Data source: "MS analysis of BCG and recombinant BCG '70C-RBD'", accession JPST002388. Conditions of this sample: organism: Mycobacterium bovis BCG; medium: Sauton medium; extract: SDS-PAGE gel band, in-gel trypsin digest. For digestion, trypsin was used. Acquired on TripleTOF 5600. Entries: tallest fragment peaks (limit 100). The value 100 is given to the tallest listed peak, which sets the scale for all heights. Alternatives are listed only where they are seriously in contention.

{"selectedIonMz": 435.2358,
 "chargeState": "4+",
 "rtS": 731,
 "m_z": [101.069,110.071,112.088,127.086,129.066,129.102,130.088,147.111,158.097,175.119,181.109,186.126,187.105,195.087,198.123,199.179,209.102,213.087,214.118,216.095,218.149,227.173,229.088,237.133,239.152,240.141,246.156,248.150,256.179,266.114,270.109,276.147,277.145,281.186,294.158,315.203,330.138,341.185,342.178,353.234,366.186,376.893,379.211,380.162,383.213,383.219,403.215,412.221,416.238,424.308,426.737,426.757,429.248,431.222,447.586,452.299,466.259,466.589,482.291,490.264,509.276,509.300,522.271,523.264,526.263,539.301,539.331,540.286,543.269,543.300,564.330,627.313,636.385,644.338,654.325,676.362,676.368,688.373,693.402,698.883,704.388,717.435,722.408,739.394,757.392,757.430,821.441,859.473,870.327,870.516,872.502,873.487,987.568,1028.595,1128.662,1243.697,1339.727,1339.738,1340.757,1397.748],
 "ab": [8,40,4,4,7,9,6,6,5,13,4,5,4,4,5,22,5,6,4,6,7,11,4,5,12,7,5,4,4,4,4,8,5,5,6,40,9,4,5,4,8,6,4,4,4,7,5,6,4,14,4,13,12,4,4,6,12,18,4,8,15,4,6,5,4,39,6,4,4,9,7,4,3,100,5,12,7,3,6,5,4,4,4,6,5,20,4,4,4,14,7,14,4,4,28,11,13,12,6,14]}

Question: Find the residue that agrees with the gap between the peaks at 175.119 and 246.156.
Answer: gap=71.037; residue=alanine (A); residue mass=71.037

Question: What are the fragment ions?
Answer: {"y1": 175.119, "y2": 246.156, "y3": 383.213, "y4": 482.291, "y5": 539.301, "y6": 676.362, "y8": 872.502, "y9": 1028.595, "y10++": 564.330, "y12": 1339.738, "y13++": 698.883, "y13+++": 466.259, "b3": 214.118, "b5": 342.178, "y3-NH3": 366.186, "y5-NH3": 522.271, "a3": 186.126, "int. GPD": 270.109, "int. VHG": 294.158, "int. VRPV": 452.299, "Imm-H": 110.071, "Imm-R-NH3": 112.088, "y13+++ 13C": 466.589}

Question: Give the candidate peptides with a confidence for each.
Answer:
1. GGVGAGPDVRPVHGVHAR (confidence 0.99)

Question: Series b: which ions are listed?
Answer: b3 and b5.

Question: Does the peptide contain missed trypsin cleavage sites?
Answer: None.

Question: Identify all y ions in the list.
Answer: y1, y2, y3, y4, y5, y6, y8, y9, y10, y12 and y13.

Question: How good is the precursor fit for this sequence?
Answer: Calc. m/z 435.2368, error -2.4 ppm.